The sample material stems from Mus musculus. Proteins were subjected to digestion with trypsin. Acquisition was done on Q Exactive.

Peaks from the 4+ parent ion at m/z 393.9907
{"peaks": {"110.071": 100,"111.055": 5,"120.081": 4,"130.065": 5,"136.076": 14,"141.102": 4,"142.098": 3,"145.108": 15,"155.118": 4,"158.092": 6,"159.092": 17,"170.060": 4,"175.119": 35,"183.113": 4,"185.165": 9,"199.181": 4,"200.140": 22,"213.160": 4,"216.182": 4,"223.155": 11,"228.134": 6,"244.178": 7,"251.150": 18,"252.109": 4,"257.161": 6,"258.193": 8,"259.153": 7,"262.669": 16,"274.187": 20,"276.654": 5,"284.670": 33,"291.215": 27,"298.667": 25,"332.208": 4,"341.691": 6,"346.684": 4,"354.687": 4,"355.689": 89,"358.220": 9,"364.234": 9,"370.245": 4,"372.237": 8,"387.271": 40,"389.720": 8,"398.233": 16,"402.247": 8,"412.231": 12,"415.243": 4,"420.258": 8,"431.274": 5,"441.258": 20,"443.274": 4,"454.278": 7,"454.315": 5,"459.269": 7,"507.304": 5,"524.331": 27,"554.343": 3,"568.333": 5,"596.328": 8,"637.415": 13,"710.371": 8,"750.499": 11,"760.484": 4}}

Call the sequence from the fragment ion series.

Precursor m/z = 393.9907, charge = 4+, neutral mass = 1571.934 Da.

Reading from the C-terminal end, the y series starts at water plus a proton (19.018):
y1 175.119: +156.101 = R
y2 274.187: +99.068 = V
y3 387.271: +113.084 = L/I
y4 524.331: +137.060 = H
y5 637.415: +113.084 = L/I
y6 750.499: +113.084 = L/I
Subtracting the last y ion from MH+: 822.44 = a gap, left open

b series (read from the N-terminus; start 1.007, a proton):
b1 244.178: +243.171 = V with the terminal +144.10
b2 358.220: +114.042 = N
b3 459.269: +101.049 = T
b4 596.328: +137.059 = H
b5 710.371: +114.043 = N

Joining the ladders at b 710.371 and y 750.499: 113.08 = L/I

Answer: the peptide is [iTRAQ4plex]-VNTHNILIHLVR, with calculated mass 1571.938 Da. Caveat: nothing in these steps tells L from I.

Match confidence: 99%
Interpreted peaks: 175.119 is y1, 274.187 is y2, 387.271 is y3, 524.331 is y4, 262.669 is y4(2+), 637.415 is y5, 750.499 is y6, 372.237 is y9(3+), 244.178 is b1, 358.220 is b2, 459.269 is b3, 596.328 is b4, 298.667 is b4(2+), 710.371 is b5, 355.689 is b5(2+), 412.231 is b6(2+), 158.092 is y1-17, 257.161 is y2-17, 370.245 is y3-17, 507.304 is y4-17, 441.258 is b3-18, 346.684 is b5-18(2+), 216.182 is a1, 431.274 is a3, 568.333 is a4, 185.165 is internal-LV-28, 200.140 is internal-NI-28, 213.160 is internal-LV, 223.155 is internal-IH-28, 228.134 is internal-NI, 251.150 is internal-IH, 252.109 is internal-HN, 364.234 is internal-LIH, 110.071 is immonium H, 145.108 is tag ion